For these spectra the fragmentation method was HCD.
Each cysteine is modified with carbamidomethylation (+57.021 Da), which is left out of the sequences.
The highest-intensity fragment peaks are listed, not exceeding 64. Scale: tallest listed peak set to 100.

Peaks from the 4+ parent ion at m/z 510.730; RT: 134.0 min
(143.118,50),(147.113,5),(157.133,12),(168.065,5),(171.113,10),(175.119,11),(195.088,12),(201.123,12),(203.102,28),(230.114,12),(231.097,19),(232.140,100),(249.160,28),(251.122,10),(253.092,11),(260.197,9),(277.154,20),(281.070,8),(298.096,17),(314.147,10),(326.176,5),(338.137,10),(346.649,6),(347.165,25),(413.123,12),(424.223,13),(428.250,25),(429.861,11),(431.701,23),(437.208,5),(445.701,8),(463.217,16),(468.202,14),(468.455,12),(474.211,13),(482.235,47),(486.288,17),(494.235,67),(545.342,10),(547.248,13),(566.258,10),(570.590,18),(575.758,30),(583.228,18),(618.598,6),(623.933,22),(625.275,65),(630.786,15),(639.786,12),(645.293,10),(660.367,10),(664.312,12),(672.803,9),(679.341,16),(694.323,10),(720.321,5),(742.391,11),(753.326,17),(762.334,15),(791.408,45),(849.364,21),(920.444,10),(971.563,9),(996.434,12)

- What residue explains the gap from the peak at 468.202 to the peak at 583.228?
  The spacing comes out at 115.026. That corresponds to aspartate (D), residue mass 115.027.

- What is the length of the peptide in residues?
  Its length is 18 residues.

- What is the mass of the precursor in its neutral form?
  Mass (neutral) 2038.891 Da, computed as (m/z − 1.00728) × 4.

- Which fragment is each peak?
  175.119: y(1) +R
232.140: y(2) +G
347.165: y(3) +D
494.235: y(4) +F
625.275: y(5) +M
762.334: y(6) +H
849.364: y(7) +S
996.434: y(8) +F
547.248: y(9)^2+ +P
575.758: y(10)^2+ +G
429.861: y(11)^3+ +H
672.803: y(12)^2+ +G
570.590: y(15)^3+ +HDL
623.933: y(16)^3+ +C
171.113: b(2) +GL
468.202: b(4) +CH
583.228: b(5) +D
753.326: b(7) +LG
445.701: b(8)^2+ +H
474.211: b(9)^2+ +G
639.786: b(12)^2+ +PFS
630.786: b(12)-H2O^2+
143.118: a(2)
195.088: int. GH
253.092: int. HD
298.096: int. CH
413.123: int. CHD

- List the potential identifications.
  GLCHDLGHGPFSHMFDGR
Chance of being right: 0.99

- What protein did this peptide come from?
  Deoxynucleoside triphosphate triphosphohydrolase SAMHD1 (SAMHD1, Q9Y3Z3), residues 203 to 220.